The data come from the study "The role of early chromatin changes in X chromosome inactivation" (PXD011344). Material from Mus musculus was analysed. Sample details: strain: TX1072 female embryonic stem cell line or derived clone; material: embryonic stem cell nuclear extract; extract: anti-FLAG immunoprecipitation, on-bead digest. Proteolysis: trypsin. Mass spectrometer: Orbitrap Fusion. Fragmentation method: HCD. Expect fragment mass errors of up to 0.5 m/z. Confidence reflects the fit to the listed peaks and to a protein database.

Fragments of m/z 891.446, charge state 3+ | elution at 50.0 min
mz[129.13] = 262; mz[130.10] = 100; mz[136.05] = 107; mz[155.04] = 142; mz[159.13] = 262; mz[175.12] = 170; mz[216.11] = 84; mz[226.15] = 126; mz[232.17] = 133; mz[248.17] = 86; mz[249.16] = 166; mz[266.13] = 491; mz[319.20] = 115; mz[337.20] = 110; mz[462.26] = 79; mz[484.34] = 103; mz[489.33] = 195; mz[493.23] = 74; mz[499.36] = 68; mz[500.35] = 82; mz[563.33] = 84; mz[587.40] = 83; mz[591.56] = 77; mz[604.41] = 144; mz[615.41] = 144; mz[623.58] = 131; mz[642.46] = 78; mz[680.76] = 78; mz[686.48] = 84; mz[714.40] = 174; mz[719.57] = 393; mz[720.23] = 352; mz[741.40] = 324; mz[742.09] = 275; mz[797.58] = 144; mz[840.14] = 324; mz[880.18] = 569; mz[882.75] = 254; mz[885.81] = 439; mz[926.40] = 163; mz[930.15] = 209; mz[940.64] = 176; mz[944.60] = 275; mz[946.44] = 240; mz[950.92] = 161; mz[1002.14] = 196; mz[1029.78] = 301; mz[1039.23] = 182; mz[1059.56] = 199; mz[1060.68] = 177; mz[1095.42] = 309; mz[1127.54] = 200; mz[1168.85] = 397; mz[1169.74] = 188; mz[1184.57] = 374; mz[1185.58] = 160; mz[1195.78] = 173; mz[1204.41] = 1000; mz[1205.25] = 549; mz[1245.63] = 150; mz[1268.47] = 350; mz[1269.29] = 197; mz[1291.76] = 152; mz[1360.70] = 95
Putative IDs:
* HQAFMAELAANKDWLDKVDKEGR	99%
Modified residues: none | Chemical formula: C117H182N34O36S | Bonds covered: 15 of 22 | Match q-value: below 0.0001 | From protein: Spectrin beta chain (Sptbn2, Q68FG2) | Residues: 1319-1341 | Taxon: Mus musculus | Neutral mass: 2671.316 Da
Fragment annotation:
175.12: y1
232.17: y2
489.33: y4
604.41: y5
946.44: y8
1059.56: y9
1245.63: y10
623.58: y10^2
1360.70: y11
1029.78: y18^2
1095.42: y19^2
1168.85: y20^2
1204.41: y21^2
1268.47: y22^2
266.13: b2
337.20: b3
484.34: b4
615.41: b5
500.35: b9^2
1184.57: b11
714.40: b13^2
248.17: b2-18
249.16: b2-17
319.20: b3-18
686.48: b6 or y6-17
885.81: parent-18^3
159.13: imm(W)
1185.58: b11 13C